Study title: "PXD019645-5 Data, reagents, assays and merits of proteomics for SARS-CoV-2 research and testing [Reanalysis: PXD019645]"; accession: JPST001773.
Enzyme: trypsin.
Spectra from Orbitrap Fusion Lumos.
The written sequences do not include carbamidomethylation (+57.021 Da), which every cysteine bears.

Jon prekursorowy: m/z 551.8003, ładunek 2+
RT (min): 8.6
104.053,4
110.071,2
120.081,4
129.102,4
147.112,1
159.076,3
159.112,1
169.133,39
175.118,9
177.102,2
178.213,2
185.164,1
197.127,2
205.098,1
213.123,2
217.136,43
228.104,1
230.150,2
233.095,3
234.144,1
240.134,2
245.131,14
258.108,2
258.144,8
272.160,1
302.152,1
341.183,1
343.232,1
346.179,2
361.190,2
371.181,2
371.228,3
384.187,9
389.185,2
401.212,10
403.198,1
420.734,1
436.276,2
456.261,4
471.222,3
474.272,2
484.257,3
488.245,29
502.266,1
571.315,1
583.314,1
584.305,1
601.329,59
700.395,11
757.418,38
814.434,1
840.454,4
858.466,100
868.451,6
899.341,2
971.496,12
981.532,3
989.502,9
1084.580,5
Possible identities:
  LMTGVISPER (99%)
Mods: none | Elemental formula: C47H83N13O15S | Theoretical neutral mass: 1101.5852 Da | Mass error: +0.7 ppm | Share of listed intensity explained: 80% | Bond coverage: 8 of 9 | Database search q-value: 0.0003
Fragment annotation:
ion	m/z
y1	175.118
y3	401.212
y4	488.245
y5	601.329
y6	700.395
y7	757.418
y8	858.466
y9	989.502
b2	245.131
b3	346.179
b4	403.198
b5	502.266
y3-NH3	384.187
y4-NH3	471.222
y5-H2O	583.314
y5-NH3	584.305
y8-H2O	840.454
y8-H2O++	420.734
y9-H2O	971.496
b5-H2O	484.257
a2	217.136
a5	474.272
int TG	159.076
int MT-CO	205.098
int MT	233.095
int TGV-H2O	240.134
int TGV	258.144
int TGVI	371.228
int MTGV	389.185
immonium M	104.053